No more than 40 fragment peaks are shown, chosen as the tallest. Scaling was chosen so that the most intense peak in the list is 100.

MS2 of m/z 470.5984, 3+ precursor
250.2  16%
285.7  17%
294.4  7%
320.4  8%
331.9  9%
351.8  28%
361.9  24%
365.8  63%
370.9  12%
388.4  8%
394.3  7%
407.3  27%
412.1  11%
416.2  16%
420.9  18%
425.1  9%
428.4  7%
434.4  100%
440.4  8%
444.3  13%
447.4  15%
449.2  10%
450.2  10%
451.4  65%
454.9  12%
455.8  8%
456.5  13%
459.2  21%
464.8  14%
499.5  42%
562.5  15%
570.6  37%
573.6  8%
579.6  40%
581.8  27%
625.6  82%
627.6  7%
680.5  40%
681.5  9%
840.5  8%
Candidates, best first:
#1 (tmtpro)-GHAC(cam)TQK(tmtpro) (near certain, 99%)
Mods: a TMTpro tag on the N-terminus, carbamidomethylation on C4 and a TMTpro tag on K7
Elemental formula: C47[13C]14H102N14[15N]4O17S
Theoretical neutral mass: 1408.7742 Da
Precursor error: -0.6 ppm
Intensity explained: 44%
Backbone bonds with an ion: 5 of 6
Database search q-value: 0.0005
Neutral mass: 1408.773 Da
Residues whose order the peaks leave open: G1-H2
Peak labels: 451.4 y1, 579.6 y2, 680.5 y3, 840.5 y4, 420.9 y4²⁺, 456.5 y5²⁺, 499.5 b2, 570.6 b3, 285.7 b3²⁺, 365.8 b4²⁺, 416.2 b5²⁺, 562.5 y2-NH3, 464.8 p-H2O³⁺, 681.5 y3+i

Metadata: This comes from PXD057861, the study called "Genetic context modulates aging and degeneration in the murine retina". Organism: Mus musculus. Digestion was done with trypsin. MS/MS on Orbitrap Eclipse, fragmentation by CID. Expect fragment mass errors of up to 0.5 m/z.